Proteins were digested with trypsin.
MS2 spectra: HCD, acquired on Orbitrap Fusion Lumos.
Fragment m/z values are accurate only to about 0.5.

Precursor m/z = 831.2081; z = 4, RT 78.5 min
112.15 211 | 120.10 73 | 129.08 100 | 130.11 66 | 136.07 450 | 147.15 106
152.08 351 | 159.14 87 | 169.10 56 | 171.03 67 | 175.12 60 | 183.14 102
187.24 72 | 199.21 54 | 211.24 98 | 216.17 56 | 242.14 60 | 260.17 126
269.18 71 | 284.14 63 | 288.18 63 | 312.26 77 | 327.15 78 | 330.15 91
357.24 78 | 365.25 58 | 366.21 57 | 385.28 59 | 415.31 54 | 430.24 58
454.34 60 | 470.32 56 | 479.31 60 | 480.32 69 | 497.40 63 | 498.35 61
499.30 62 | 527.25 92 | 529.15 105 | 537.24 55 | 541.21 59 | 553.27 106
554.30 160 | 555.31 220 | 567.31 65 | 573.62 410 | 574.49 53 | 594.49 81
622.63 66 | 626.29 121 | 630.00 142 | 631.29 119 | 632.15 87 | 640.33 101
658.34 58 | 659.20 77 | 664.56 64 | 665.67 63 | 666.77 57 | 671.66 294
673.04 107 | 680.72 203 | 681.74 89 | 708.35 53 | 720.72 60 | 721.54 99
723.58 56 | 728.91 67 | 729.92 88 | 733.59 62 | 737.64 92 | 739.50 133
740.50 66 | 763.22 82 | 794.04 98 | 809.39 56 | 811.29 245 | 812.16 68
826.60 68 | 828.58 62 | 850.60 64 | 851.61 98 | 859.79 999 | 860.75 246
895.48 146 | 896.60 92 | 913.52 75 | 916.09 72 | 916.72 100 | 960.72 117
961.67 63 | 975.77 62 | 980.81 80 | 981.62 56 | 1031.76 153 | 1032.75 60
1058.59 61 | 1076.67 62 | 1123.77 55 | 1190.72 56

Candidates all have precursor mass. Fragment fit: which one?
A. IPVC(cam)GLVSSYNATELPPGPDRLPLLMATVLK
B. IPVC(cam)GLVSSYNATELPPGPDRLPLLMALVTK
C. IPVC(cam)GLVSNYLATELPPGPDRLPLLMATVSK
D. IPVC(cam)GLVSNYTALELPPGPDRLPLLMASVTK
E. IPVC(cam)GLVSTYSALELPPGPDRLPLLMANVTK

The answer is A.

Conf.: secure, 98%
Labelled peaks:
859.79	y16++
136.07	Y immonium
573.62	y16+++
811.29	y15++
895.48	b9-H2O
739.50	b7
260.17	y2
147.15	y1
183.14	a2
640.33	b6
129.08	y1-H2O
721.54	b7-H2O
211.24	b2
851.61	b16++
794.04	b15-H2O++
527.25	b5
896.60	b9-H2O 13C
980.81	y18++
913.52	b9
916.09	y17++
826.60	b8
740.50	b7 13C
1076.67	b10
1190.72	b11
470.32	b4
1123.77	y21++